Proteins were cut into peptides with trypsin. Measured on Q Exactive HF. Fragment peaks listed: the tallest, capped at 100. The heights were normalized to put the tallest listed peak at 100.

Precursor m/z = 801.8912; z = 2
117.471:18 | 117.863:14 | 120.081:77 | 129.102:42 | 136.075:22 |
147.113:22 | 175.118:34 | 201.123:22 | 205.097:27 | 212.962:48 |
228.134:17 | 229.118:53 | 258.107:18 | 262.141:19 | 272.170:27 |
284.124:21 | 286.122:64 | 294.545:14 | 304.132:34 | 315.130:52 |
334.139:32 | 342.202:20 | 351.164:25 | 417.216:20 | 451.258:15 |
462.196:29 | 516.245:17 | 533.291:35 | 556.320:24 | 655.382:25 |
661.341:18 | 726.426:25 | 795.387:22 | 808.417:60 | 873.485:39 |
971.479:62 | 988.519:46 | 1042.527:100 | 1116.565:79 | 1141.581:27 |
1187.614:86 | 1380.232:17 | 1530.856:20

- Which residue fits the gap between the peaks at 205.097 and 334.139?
  The separation is 129.042, consistent with glutamate (E) at residue mass 129.043.

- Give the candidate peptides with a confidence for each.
  - FGEQVAYFQSALDK, secure

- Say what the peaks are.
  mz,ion
1042.527,y9
120.081,Imm-F
971.479,y8
808.417,y7
315.130,int. GEQ
129.102,y1-18
533.291,y5
334.139,b3
462.196,b4
205.097,b2
1141.581,y10
147.113,y1
136.075,Imm-Y
262.141,y2
661.341,y6
Apparently also in the isolation window: MTALAQDFAVNLGPR/2 at m/z 802.42, with y1 175.118, y2 272.170, b3 304.132, b4 417.216, y5 556.320, y6 655.382, y7 726.426, y8 873.485, y9 988.519, y11 1187.614